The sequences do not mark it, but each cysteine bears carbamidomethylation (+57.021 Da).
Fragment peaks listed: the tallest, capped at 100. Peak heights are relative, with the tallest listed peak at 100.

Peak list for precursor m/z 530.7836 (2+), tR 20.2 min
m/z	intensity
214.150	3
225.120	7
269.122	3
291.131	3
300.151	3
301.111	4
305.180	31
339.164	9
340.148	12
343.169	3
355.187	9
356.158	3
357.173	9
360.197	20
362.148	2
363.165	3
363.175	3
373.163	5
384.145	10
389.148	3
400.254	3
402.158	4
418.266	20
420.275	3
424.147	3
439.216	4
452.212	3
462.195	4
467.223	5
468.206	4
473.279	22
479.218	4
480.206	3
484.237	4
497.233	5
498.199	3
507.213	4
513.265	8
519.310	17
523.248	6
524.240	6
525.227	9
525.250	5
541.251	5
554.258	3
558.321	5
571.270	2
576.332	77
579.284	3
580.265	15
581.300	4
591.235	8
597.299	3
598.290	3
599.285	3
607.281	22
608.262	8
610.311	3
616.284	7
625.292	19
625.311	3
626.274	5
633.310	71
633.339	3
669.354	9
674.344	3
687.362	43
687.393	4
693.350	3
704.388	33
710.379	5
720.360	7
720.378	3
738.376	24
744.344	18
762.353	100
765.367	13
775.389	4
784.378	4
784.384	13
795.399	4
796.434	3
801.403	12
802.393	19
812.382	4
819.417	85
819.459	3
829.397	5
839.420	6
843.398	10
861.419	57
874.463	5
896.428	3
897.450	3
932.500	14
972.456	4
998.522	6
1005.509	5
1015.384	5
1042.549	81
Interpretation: QLDQGTLTGK (confidence 99%)
Modifications: none | Error: -3.2 ppm | Matched intensity: 41% | Cleavages seen: 7 of 9 | Observed mass: 1059.553 Da | Order not shown by the fragments: T8-K10
Peak assignments: 225.120 b_2-NH3; 301.111 internal DQG; 305.180 y_3; 339.164 b_3-H2O; 340.148 b_3-NH3; 357.173 b_3; 400.254 y_4-H2O; 402.158 internal DQGT; 418.266 y_4; 467.223 b_4-H2O; 468.206 b_4-NH3; 519.310 y_5; 524.240 b_5-H2O; 525.227 b_5-NH3; 558.321 y_6-H2O; 576.332 y_6; 625.292 b_6-H2O; 626.274 b_6-NH3; 687.362 y_7-NH3; 704.388 y_7; 738.376 b_7-H2O; 801.403 y_8-H2O; 802.393 y_8-NH3; 819.417 y_8; 839.420 b_8-H2O; 932.500 y_9
Probably co-isolated: AEVECLAGGR [z=2] - 360.197 y_4; 473.279 y_5; 633.310 y_6; 762.353 y_7; 861.419 y_8

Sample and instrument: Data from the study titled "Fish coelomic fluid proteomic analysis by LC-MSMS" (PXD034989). Proteins were digested with trypsin. Instrument: timsTOF Pro.